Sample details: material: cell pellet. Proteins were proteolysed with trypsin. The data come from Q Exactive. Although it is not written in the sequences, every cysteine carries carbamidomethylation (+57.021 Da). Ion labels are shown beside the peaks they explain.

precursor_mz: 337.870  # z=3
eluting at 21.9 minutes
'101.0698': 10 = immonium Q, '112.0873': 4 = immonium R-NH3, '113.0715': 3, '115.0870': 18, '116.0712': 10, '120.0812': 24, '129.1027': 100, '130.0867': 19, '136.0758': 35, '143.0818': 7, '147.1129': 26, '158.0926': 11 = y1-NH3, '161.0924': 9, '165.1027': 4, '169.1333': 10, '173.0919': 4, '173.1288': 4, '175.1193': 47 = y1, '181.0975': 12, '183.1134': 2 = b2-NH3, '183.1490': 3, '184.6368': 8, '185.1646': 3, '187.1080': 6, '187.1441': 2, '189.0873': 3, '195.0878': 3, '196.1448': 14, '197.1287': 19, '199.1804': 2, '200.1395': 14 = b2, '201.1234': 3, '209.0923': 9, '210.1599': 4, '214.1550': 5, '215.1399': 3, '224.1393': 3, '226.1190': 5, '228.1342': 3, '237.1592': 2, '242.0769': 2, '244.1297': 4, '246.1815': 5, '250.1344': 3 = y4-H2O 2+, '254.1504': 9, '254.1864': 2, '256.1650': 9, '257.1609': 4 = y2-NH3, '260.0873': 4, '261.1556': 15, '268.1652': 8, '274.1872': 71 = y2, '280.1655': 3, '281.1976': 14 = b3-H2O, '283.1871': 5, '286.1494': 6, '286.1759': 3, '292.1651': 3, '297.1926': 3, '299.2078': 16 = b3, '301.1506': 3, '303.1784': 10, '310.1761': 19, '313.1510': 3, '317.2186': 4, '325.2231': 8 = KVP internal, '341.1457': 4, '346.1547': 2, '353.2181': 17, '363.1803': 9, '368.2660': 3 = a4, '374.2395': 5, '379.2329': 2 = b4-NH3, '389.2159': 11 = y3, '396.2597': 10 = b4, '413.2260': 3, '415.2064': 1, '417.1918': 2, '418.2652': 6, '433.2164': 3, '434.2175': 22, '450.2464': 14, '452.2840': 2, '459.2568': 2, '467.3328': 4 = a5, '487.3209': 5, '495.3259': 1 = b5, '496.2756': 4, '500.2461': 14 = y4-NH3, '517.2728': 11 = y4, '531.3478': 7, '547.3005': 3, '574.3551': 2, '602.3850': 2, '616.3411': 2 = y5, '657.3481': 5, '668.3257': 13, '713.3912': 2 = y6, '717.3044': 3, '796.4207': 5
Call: AKVPVQDVR [secure, 99%]
Elemental formula: C44H78N14O13 | Calculated monoisotopic mass: 1010.5873 Da | Explained intensity: 29% | Cleavages seen: 7 of 8 | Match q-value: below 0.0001 | Protein: Bifunctional purine biosynthesis protein PurH (purH, A0A0B7GX43) | Position in protein: 41-49 | Measured neutral mass: 1010.588 Da | Order not fixed by the main ion series: A1-K2
Further peaks fit a co-eluting peptide: AALTAVK/2 at m/z 337.22, with 143.0818 [b2], 147.1129 [y1], 246.1815 [y2], 256.1650 [b3], 317.2186 [y3], 418.2652 [y4], 531.3478 [y5], 602.3850 [y6]